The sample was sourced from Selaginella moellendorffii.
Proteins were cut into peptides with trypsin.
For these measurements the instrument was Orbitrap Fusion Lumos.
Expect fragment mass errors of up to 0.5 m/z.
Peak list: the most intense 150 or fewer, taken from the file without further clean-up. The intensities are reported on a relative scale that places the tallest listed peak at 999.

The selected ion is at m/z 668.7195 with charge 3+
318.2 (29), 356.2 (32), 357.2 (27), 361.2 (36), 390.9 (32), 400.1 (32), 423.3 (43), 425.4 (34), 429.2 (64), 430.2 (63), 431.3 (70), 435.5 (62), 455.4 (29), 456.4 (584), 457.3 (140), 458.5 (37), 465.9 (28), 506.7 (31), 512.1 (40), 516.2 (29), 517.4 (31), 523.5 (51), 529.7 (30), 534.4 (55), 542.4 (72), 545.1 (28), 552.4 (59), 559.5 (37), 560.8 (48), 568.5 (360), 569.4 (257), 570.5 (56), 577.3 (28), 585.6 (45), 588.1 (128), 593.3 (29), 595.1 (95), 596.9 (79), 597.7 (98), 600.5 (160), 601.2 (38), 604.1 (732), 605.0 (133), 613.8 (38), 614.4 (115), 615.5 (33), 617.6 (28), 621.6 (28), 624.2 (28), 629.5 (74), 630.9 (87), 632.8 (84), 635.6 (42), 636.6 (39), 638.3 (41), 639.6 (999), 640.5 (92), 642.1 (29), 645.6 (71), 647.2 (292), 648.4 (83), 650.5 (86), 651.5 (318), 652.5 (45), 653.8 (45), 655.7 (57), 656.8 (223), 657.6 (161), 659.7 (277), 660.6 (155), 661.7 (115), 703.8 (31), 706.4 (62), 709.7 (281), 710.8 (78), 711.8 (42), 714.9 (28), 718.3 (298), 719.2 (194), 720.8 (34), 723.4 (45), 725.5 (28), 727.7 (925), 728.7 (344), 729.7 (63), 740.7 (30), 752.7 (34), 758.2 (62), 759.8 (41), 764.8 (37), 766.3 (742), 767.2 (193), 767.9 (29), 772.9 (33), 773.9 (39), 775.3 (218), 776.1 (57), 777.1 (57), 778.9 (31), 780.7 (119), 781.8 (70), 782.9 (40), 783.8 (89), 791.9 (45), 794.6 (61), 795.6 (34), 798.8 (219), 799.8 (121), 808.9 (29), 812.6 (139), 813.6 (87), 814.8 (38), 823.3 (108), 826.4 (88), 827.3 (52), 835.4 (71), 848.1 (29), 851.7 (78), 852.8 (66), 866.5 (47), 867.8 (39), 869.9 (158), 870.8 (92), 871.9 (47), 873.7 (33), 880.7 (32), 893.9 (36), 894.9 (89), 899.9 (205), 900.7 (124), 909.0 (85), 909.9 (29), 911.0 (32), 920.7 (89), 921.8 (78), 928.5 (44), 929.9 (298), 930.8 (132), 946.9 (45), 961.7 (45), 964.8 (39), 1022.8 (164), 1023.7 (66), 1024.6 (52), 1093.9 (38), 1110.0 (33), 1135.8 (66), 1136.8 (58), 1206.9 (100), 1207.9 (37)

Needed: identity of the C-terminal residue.
K = lysine.

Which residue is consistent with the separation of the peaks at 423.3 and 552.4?
Gap: 129.1 | Match: glutamate (E) | Residue mass: 129.0

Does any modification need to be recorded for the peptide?
No, nothing to report.

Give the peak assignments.
423.3 b4
456.4 y4
457.3 y4 iso1
552.4 b5
568.5 b10 2+
595.1 b11-H2O 2+
604.1 b11 2+
639.6 b12 2+
709.7 b14-H2O 2+ or y7-H2O
727.7 y7
728.7 y7 iso1
766.3 b15-H2O 2+
775.3 b15 2+
780.7 y8-H2O
798.8 y8
799.8 y8 iso1
812.6 b7
813.6 b7 iso1
869.9 y9
870.8 y9 iso1
909.0 y17 2+
920.7 b18-H2O 2+
929.9 b18 2+
1022.8 b9
1023.7 b9 iso1
1135.8 b10
1136.8 b10 iso1
1206.9 b11
1207.9 b11 iso1

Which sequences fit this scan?
TSFSELFPLLAAGTLPLVK
Posterior probability: 0.99

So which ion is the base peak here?
Ion: b12 2+. m/z: 639.6. Corresponds to the first 12 residues (TSFSELFPLLAA), charge 2+.

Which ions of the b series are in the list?
b4, b5, b7, b9, b10, b11, b12, b15 and b18.

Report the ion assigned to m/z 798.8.
m/z 798.8: y8, the last 8 residues (AGTLPLVK), charge 1+.